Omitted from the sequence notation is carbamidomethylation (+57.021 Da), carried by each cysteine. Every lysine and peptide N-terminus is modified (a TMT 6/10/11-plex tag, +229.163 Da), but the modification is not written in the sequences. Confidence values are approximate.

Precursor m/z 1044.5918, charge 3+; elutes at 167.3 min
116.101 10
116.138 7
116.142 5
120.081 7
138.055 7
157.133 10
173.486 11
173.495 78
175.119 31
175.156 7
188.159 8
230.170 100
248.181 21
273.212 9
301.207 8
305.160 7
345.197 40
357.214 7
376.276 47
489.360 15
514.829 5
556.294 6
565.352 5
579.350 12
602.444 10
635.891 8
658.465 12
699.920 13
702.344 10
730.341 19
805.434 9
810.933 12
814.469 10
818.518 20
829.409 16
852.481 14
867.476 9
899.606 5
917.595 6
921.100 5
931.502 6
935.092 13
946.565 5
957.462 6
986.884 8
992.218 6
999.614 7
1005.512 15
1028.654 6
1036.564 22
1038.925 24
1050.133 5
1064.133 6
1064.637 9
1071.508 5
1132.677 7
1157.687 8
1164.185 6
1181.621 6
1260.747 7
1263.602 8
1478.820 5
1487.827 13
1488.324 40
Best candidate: AKLQEEIQLKEEAENNLAAFR
Estimated probability: 99%
PTMs: only the fixed ones | Formula: C130[13C]12H234N33[15N]3O42 | Cleavages seen: 13 of 20 | Measured neutral mass: 3130.754 Da | Order taken from the database: L3-Q4, A13-E14, N15-F20
Ions assigned:
120.081	immonium F
175.119	y1
230.170	cleaved tag
273.212	a1
301.207	b1
305.160	y2-NH3
514.829	b5++
579.350	b6++
635.891	b7++
658.465	b2
699.920	b8++
805.434	y7
810.933	y12++
867.476	y13++
899.606	b4
931.502	y14++
935.092	b10++
999.614	b11++
1005.512	y9
1028.654	b5
1038.925	parent-NH3+++
1064.133	b12++
1064.637	b12++ isotope
1157.687	b6
1164.185	b14++
1263.602	y11

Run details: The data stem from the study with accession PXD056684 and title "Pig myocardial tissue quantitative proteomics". This one is from Sus scrofa domesticus. Cleavage enzyme: trypsin. For these measurements the instrument was Orbitrap Fusion and fragmentation was done by HCD.